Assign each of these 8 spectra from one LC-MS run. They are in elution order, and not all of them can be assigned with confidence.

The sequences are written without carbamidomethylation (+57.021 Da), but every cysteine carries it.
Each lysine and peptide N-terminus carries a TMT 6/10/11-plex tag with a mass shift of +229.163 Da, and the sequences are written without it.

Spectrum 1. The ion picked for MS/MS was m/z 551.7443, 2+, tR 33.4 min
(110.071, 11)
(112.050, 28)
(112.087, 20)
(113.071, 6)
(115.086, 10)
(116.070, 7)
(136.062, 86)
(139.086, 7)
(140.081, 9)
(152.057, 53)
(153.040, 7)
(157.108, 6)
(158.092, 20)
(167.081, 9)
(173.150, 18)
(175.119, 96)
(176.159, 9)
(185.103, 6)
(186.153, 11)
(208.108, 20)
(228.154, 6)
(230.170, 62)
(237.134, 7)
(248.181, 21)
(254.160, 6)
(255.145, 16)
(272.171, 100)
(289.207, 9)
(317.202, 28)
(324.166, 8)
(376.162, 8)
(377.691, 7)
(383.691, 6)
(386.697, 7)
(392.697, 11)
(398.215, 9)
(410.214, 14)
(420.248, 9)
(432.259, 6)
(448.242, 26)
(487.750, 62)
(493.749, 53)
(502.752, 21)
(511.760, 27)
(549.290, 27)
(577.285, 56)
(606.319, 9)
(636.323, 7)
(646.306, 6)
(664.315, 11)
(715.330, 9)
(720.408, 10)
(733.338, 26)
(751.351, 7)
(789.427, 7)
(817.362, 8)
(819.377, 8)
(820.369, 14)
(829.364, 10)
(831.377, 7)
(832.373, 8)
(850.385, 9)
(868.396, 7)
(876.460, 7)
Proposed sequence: SMESS(ph)PR
ID confidence: 98%
Theoretical neutral mass: 1101.4729 Da | Order not fixed by the main ion series: none
Annotated peaks: 175.119 is y1, 272.171 is y2, 317.202 is b1, 448.242 is b2, 577.285 is b3, 664.315 is b4, 157.108 is y1-H2O, 158.092 is y1-NH3, 254.160 is y2-H2O, 255.145 is y2-NH3, 646.306 is b4-H2O, 733.338 is b5-H3PO4, 289.207 is a1, 420.248 is a2, 549.290 is a3, 636.323 is a4, 502.752 is parent-H3PO4^2, 112.087 is imm(R-NH3), 230.170 is tag ion

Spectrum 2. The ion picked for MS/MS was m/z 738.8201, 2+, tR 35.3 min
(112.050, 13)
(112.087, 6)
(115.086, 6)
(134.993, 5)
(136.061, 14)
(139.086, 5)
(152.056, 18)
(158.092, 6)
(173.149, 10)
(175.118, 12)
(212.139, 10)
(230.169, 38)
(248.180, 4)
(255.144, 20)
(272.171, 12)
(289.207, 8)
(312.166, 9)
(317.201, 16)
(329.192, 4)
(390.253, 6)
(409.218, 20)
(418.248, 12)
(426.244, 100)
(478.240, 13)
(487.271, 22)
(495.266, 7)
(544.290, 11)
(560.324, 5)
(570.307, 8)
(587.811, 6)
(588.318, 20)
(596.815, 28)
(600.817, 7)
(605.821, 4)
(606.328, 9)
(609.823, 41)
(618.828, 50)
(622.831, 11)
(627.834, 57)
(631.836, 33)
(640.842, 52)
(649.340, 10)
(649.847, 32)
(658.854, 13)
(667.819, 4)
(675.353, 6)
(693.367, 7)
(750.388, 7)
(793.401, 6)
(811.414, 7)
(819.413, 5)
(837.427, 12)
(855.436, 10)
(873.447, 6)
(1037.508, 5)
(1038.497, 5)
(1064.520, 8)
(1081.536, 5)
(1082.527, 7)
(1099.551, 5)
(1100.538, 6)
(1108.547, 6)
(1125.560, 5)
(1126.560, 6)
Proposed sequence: STST(ph)PTS(ph)PGPR
ID confidence: 50%
Lower-ranked matches: STS(ph)TPTS(ph)PGPR 35%; STSTPT(ph)S(ph)PGPR 10%
Same sequence; the site is what is uncertain.
Annotated peaks under the best match: 175.118 is y1, 272.171 is y2, 329.192 is y3, 426.244 is y4, 317.201 is b1, 418.248 is b2, 158.092 is y1-NH3, 255.144 is y2-NH3, 312.166 is y3-NH3, 409.218 is y4-NH3, 495.266 is y5-H3PO4, 693.367 is y7-H3PO4, 487.271 is b3-H2O, 588.318 is b4-H3PO4, 289.207 is a1, 390.253 is a2, 112.087 is imm(R-NH3), 230.169 is tag ion

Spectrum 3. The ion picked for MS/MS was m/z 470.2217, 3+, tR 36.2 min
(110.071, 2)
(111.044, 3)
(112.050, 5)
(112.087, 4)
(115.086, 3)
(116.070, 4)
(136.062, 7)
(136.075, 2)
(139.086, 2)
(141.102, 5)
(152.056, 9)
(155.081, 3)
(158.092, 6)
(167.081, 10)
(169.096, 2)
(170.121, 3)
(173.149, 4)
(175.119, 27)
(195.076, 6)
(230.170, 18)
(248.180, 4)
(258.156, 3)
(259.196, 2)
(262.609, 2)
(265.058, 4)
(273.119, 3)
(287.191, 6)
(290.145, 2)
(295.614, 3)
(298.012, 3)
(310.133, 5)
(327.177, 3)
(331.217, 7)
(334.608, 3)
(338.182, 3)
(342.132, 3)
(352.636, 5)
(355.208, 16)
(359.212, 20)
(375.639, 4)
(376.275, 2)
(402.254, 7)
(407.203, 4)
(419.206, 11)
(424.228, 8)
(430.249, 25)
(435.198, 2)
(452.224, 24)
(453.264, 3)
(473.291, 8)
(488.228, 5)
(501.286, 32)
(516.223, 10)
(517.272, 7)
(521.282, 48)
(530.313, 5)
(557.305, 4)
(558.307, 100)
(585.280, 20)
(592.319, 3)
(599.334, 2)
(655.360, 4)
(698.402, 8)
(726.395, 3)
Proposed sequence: EAAGPAPS(ph)PM(ox)R
ID confidence: 99%
Theoretical neutral mass: 1407.6421 Da | Order not fixed by the main ion series: P7-S8, P9-M10
Annotated peaks: 175.119 is y1, 419.206 is y3, 342.132 is y5^2, 359.212 is b1, 430.249 is b2, 501.286 is b3, 558.307 is b4, 655.360 is b5, 726.395 is b6, 158.092 is y1-NH3, 258.156 is y2-CH4SO, 355.208 is y3-CH4SO, 488.228 is y4-H3PO4, 585.280 is y5-H3PO4, 310.133 is y5-CH4SO^2, 331.217 is a1, 402.254 is a2, 473.291 is a3, 530.313 is a4, 698.402 is a6, 141.102 is internal PA-CO, 155.081 is internal GP, 169.096 is internal PA, 265.058 is internal PS(ph), 112.087 is imm(R-NH3), 230.170 is tag ion

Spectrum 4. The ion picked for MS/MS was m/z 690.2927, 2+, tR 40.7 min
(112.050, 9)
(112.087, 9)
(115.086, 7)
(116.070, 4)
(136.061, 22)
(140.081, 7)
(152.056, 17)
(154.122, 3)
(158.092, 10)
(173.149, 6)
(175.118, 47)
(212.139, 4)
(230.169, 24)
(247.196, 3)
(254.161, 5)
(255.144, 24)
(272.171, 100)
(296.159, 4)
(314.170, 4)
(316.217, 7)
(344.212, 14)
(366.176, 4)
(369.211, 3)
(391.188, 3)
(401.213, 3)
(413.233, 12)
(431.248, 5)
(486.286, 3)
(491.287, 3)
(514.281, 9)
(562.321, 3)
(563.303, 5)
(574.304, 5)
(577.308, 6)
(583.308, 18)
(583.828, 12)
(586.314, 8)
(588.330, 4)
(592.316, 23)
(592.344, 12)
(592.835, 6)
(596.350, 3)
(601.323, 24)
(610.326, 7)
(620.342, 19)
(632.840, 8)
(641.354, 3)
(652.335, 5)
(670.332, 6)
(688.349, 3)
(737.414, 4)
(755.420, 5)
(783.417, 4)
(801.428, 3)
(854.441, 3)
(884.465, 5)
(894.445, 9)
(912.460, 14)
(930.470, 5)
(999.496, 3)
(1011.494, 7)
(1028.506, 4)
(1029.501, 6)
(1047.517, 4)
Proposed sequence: NST(ph)S(ph)SIEPR
ID confidence: 35%
Lower-ranked matches: NS(ph)TS(ph)SIEPR 25%; NSTS(ph)S(ph)IEPR 15%; NST(ph)SS(ph)IEPR 15%
Same sequence; the site is what is uncertain.
Annotated peaks under the best match: 175.118 is y1, 272.171 is y2, 401.213 is y3, 601.323 is y5, 344.212 is b1, 431.248 is b2, 158.092 is y1-NH3, 254.161 is y2-H2O, 255.144 is y2-NH3, 413.233 is b2-H2O, 514.281 is b3-H3PO4, 316.217 is a1, 112.087 is imm(R-NH3), 230.169 is tag ion

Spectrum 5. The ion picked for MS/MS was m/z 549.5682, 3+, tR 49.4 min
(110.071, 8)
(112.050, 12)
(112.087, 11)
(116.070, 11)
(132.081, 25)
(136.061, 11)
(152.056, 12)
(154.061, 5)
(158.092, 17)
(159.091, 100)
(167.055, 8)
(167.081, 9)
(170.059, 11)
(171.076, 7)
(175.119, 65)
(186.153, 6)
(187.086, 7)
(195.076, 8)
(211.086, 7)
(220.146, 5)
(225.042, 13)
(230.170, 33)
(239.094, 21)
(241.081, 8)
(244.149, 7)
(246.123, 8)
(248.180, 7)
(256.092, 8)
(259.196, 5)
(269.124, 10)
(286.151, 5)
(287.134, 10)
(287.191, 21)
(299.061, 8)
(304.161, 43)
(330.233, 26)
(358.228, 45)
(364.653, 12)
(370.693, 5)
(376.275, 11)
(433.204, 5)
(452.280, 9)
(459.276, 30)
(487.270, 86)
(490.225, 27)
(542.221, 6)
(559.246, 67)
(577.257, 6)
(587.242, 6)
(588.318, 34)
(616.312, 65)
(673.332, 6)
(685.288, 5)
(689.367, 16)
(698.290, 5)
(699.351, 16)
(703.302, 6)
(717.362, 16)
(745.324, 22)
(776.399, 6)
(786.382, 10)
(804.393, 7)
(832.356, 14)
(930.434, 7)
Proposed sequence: GAEETSWS(ph)GEER
ID confidence: 99%
Theoretical neutral mass: 1645.6824 Da | Order not fixed by the main ion series: W7-S8
Annotated peaks: 175.119 is y1, 304.161 is y2, 433.204 is y3, 490.225 is y4, 287.191 is b1, 358.228 is b2, 487.270 is b3, 616.312 is b4, 717.362 is b5, 804.393 is b6, 158.092 is y1-NH3, 286.151 is y2-H2O, 287.134 is y2-NH3, 559.246 is y5-H3PO4, 745.324 is y6-H3PO4, 832.356 is y7-H3PO4, 699.351 is b5-H2O, 786.382 is b6-H2O, 259.196 is a1, 330.233 is a2, 459.276 is a3, 588.318 is a4, 689.367 is a5, 776.399 is a6, 112.087 is imm(R-NH3), 159.091 is imm(W), 230.170 is tag ion

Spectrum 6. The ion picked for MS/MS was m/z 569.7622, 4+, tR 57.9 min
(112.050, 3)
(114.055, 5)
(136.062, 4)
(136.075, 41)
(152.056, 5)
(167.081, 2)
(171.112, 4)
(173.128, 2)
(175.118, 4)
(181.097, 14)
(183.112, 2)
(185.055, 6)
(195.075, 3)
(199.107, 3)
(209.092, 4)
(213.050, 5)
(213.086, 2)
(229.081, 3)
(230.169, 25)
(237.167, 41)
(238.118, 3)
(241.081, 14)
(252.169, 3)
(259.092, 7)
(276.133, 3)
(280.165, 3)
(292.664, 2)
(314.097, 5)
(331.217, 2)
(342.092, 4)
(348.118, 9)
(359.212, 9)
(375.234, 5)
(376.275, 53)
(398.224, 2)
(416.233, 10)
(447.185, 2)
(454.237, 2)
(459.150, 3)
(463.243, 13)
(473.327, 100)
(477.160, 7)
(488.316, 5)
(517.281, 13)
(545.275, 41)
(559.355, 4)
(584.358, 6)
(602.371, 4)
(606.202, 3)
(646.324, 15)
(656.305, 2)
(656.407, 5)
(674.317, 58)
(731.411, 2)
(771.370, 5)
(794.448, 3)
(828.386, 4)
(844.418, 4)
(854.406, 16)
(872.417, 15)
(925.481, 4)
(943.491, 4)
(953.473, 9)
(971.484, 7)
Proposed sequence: EGEEPTVYS(ph)DEEEPK
ID confidence: 70%
Lower-ranked matches: EGEEPTVY(ph)SDEEEPK 25%
Same sequence; the site is what is uncertain.
Annotated peaks under the best match: 376.275 is y1, 473.327 is y2, 237.167 is y2^2, 602.371 is y3, 731.411 is y4, 359.212 is b1, 416.233 is b2, 545.275 is b3, 674.317 is b4, 771.370 is b5, 872.417 is b6, 971.484 is b7, 584.358 is y3-H2O, 398.224 is b2-H2O, 656.305 is b4-H2O, 854.406 is b6-H2O, 953.473 is b7-H2O, 331.217 is a1, 517.281 is a3, 646.324 is a4, 844.418 is a6, 943.491 is a7, 171.112 is internal PT-CO, 181.097 is internal PT-H2O, 199.107 is internal PT, 241.081 is internal EE-H2O, 259.092 is internal EE, 136.075 is imm(Y), 230.169 is tag ion

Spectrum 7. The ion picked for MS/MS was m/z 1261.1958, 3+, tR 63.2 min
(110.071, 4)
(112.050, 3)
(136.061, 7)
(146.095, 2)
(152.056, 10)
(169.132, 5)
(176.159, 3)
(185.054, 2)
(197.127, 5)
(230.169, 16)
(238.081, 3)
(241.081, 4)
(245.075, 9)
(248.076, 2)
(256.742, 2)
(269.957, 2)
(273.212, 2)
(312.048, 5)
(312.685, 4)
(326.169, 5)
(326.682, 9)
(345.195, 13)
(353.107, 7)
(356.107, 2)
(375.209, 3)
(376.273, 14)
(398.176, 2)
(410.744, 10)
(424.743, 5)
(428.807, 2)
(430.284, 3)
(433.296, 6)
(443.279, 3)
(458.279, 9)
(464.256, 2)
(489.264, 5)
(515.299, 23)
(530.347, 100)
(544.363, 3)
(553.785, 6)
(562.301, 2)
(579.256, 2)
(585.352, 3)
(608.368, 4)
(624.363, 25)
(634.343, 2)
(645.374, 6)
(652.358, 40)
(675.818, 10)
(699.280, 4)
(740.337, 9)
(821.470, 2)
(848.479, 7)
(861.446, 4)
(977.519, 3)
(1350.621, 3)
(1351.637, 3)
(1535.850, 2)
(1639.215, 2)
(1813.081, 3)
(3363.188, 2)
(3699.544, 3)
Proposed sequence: DLGHPVEEEDELES(ph)GDQEDEDDESEDPGK
ID confidence: 95%
Theoretical neutral mass: 3780.5577 Da | Order not fixed by the main ion series: E9-D10, L12-E23, S24-E25
Annotated peaks: 376.273 is y1, 433.296 is y2, 530.347 is y3, 645.374 is y4, 861.446 is y6, 345.195 is b1, 458.279 is b2, 515.299 is b3, 652.358 is b4, 326.682 is b4^2, 375.209 is b5^2, 848.479 is b6, 424.743 is b6^2, 977.519 is b7, 489.264 is b7^2, 553.785 is b8^2, 1350.621 is b10, 675.818 is b10^2, 740.337 is b11^2, 634.343 is b4-H2O, 430.284 is a2, 624.363 is a4, 169.132 is internal PV-CO, 197.127 is internal PV, 245.075 is internal ED, 326.169 is internal PVE, 699.280 is internal PVEEED, 110.071 is imm(H), 230.169 is tag ion

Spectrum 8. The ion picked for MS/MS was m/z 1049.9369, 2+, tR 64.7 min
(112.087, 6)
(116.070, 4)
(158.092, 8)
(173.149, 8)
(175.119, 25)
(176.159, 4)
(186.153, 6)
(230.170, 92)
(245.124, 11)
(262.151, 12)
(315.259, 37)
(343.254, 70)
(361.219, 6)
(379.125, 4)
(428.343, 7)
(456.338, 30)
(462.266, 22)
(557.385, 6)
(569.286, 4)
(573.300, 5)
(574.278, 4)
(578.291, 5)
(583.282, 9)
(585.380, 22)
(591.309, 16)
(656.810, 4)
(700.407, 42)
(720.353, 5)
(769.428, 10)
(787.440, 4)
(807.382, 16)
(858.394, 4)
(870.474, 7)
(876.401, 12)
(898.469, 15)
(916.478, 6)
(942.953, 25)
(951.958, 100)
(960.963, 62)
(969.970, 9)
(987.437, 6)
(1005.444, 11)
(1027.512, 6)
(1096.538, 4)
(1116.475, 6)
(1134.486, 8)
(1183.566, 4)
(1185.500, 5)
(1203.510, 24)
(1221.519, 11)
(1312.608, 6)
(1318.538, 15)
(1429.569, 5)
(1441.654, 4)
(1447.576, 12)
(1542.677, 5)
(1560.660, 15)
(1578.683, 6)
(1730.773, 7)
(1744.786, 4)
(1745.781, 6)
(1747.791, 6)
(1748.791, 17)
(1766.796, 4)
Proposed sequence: LLEDS(ph)EES(ph)SEETVSR
ID confidence: 95%
Theoretical neutral mass: 2097.8595 Da | Order not fixed by the main ion series: S5-S8
Annotated peaks: 175.119 is y1, 262.151 is y2, 361.219 is y3, 462.266 is y4, 591.309 is y5, 720.353 is y6, 807.382 is y7, 343.254 is b1, 456.338 is b2, 585.380 is b3, 700.407 is b4, 158.092 is y1-NH3, 245.124 is y2-NH3, 573.300 is y5-H2O, 574.278 is y5-NH3, 876.401 is y8-H3PO4, 1005.444 is y9-H3PO4, 1134.486 is y10-H3PO4, 769.428 is b5-H3PO4, 898.469 is b6-H3PO4, 1027.512 is b7-H3PO4, 315.259 is a1, 428.343 is a2, 557.385 is a3, 112.087 is imm(R-NH3), 230.170 is tag ion

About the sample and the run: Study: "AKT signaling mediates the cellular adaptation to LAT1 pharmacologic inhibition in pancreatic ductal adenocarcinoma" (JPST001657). Species of origin: Homo sapiens. The digesting enzyme was trypsin. Instrument of acquisition: Q Exactive.